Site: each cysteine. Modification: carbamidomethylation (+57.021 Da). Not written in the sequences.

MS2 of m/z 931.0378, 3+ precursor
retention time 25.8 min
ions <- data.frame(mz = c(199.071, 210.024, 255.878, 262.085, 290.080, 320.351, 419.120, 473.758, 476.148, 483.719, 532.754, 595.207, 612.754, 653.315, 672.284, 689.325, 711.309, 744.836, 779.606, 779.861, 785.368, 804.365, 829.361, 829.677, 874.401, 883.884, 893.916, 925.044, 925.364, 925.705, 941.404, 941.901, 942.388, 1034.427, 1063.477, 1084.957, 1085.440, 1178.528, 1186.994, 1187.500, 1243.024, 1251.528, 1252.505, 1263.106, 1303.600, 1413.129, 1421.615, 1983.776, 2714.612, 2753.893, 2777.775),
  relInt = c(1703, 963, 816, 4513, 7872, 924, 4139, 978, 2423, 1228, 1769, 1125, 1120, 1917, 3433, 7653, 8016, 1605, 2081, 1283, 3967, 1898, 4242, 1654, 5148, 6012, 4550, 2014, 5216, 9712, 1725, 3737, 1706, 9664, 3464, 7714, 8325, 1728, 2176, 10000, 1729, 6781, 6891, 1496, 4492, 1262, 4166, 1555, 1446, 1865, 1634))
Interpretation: CEEGFTGEDCGKPTCPHACHTQGR, 90%
Formula: C110H167N37O41S4
Theoretical neutral mass: 2790.1003 Da
Precursor mass error: -3.1 ppm
Share of listed intensity explained: 53%
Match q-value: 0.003
Protein: Tenascin (TNC, P24821)
Position in protein: 332-355
Observed mass: 2790.092 Da
Order not fixed by the main ion series: C1-E2, G7-E8, C10-K12, P13-C15, A18-R24
Peak labels:
262.085: a2+
290.080: b2+
419.120: b3+
476.148: b4+
483.719: y8++
711.309: y12++
829.361: y7+
883.884: y15++
925.044: parent-H2O+++
925.364: parent-NH3+++
925.705: parent-NH3+++ iso1
941.404: y16++
941.901: y16++ iso1
1034.427: y18++
1063.477: y9+
1084.957: y19++
1186.994: y21++
1243.024: y22-NH3++
1251.528: y22++
1421.615: y12+

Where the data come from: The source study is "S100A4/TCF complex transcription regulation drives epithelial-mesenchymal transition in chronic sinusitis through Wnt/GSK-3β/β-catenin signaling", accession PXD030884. The sample was taken from Homo sapiens. Label-free proteomic comparison of nasal mucosal tissue from patients with chronic rhinosinusitis and matched non-CRS control subjects, to find differentially expressed proteins linked to epithelial-mesenchymal transition. Only one CRS patient run is present in this deposit. Conditions of this sample: material: nasal mucosa tissue; clinical group: chronic rhinosinusitis. Proteins were digested with trypsin. Measured on Q Exactive HF (HCD).